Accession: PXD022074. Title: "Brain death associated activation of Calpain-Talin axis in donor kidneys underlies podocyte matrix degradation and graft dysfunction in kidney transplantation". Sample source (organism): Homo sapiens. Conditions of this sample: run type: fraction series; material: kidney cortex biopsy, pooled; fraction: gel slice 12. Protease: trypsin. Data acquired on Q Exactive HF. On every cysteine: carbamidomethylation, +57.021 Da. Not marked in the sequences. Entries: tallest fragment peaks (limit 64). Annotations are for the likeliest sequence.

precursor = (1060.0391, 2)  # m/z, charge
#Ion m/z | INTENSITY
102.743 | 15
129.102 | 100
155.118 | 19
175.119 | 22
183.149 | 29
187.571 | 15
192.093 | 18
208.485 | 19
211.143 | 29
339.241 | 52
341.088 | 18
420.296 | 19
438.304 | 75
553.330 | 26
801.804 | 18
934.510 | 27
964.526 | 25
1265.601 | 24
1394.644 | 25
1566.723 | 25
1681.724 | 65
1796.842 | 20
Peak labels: 175.12 (y1); 183.15 (a2); 211.14 (b2); 339.24 (b3); 420.30 (b4-H2O); 438.30 (b4); 553.33 (b5); 934.51 (y8); 1265.60 (y11); 1394.64 (y12); 1566.72 (y14)
First choice: (+26.02)-LAKVDATEESDLAQQYGVR
Certainty: about even
Alternative assignments: none
Neutral mass: 2118.064 Da